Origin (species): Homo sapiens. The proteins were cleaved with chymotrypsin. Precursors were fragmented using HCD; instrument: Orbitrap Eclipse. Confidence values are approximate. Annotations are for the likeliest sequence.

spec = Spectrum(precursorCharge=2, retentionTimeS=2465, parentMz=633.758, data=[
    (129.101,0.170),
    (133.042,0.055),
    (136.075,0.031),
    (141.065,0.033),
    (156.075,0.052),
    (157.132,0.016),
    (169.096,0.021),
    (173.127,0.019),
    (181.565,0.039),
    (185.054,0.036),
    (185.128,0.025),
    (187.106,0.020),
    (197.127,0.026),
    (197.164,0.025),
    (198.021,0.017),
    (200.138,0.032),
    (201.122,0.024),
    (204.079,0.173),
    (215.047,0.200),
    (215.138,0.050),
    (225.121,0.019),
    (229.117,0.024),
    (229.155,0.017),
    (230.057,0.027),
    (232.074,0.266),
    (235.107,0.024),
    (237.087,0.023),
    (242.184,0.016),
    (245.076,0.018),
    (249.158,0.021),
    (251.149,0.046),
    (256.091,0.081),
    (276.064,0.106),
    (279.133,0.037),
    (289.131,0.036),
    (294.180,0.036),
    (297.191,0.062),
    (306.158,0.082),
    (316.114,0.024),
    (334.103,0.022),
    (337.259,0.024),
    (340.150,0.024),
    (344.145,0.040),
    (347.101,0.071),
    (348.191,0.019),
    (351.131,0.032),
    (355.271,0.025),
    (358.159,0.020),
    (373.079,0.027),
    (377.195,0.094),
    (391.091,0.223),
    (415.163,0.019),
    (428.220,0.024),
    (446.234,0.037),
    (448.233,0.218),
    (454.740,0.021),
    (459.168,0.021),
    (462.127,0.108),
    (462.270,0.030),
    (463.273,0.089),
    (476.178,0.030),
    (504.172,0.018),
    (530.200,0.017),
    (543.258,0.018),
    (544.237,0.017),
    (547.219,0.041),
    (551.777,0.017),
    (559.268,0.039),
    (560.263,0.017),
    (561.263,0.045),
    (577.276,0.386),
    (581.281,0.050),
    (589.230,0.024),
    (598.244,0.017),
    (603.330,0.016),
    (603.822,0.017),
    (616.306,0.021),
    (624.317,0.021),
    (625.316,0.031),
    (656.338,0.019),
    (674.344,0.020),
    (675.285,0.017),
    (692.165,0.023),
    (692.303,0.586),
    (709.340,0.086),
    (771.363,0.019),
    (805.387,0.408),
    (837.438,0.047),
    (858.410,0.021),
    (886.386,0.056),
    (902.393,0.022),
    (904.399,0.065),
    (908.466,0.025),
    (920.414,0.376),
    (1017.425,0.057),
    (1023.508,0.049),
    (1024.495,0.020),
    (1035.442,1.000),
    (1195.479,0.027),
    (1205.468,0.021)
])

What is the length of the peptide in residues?
Residue count: 11.

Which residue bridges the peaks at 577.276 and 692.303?
A difference of 115.027 is observed; it matches aspartate (D), residue mass 115.027.

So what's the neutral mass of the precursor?
Neutral mass = 2 × (m/z − 1.00728) = 1265.501 Da.

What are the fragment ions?
m/z 306.158: y2
m/z 377.195: y3
m/z 448.233: y4
m/z 577.276: y5
m/z 692.303: y6
m/z 805.387: y7
m/z 920.414: y8
m/z 1035.442: y9
m/z 1195.479: y10
m/z 598.244: y10++
m/z 232.074: b2
m/z 347.101: b3
m/z 462.127: b4
m/z 289.131: y2-NH3
m/z 559.268: y5-H2O
m/z 902.393: y8-H2O
m/z 1017.425: y9-H2O
m/z 589.230: y10-H2O++
m/z 204.079: a2
m/z 201.122: int(DL-CO)
m/z 229.117: int(DL)
m/z 245.076: int(DE)
m/z 276.064: int(C(+57.02)D)
m/z 316.114: int(DEA)
m/z 340.150: int(LDE-H2O)
m/z 344.145: int(DDL)
m/z 358.159: int(LDE)
m/z 391.091: int(C(+57.02)DD)
m/z 459.168: int(DDLD)
m/z 504.172: int(C(+57.02)DDL)
m/z 133.042: C(cam) immonium

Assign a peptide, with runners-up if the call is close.
AC(+57.02)DDLDEAARM - 99%

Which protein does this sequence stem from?
Succinate--CoA ligase [ADP-forming] subunit beta, mitochondrial (SUCLA2, Q9P2R7), residues 429 to 439.

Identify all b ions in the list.
b2, b3 and b4.